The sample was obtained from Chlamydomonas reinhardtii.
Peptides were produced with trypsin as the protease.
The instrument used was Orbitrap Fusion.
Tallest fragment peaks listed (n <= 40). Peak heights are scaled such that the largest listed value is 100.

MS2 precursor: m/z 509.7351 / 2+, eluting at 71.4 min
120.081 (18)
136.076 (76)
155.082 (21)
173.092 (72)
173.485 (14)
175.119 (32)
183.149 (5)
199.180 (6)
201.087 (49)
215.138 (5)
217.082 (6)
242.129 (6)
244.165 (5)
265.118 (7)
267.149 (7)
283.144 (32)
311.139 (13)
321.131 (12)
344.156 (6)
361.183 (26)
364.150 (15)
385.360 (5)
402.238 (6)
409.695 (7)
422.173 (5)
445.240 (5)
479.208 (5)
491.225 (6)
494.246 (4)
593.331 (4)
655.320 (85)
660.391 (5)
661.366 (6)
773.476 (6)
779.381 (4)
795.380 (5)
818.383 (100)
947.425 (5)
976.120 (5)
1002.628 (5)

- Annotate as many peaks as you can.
  y1 = 175.119 | y3 = 361.183 | y5 = 655.320 | y6 = 818.383 | y6++ = 409.695 | y7 = 947.425 | b2 = 201.087 | b3 = 364.150 | y3-NH3 = 344.156 | y4-NH3 = 491.225 | a2 = 173.092 | internal YF-CO = 283.144 | internal YF = 311.139 | imm(F) = 120.081 | imm(Y) = 136.076

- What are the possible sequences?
  AEYFFADR
Confidence: secure